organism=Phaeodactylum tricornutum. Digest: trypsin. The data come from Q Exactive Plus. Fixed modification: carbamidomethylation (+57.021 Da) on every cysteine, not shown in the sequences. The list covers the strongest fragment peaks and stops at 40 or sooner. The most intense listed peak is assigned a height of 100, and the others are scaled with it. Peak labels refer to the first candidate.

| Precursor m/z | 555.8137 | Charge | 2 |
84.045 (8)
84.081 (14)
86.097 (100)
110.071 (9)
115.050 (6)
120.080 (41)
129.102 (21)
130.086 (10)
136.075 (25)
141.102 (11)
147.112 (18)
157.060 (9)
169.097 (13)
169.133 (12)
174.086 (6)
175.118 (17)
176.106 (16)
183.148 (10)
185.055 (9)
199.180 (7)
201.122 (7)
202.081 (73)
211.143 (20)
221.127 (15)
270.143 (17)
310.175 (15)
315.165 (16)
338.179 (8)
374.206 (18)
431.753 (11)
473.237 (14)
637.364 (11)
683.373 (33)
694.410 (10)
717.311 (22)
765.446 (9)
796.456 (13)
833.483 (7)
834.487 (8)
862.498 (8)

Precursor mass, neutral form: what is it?
First m/z − 1.00728, then × 2: 1109.613 Da.

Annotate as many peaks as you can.
147.112 [y1 +K], 310.175 [y2 +Y], 473.237 [y3 +Y], 683.373 [y5 +PL], 796.456 [y6 +L], 202.081 [b2 +SN], 315.165 [b3 +I], 129.102 [y1-H2O], 130.086 [y1-NH3], 185.055 [b2-NH3], 174.086 [a2], 183.148 [LP-CO internal], 211.143 [LP internal], 374.206 [PLY internal], 84.081 [K-NH3 immonium], 86.097 [L/I immonium], 136.075 [Y immonium]

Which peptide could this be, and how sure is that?
#1 SNILPLYYK (firm, 99%)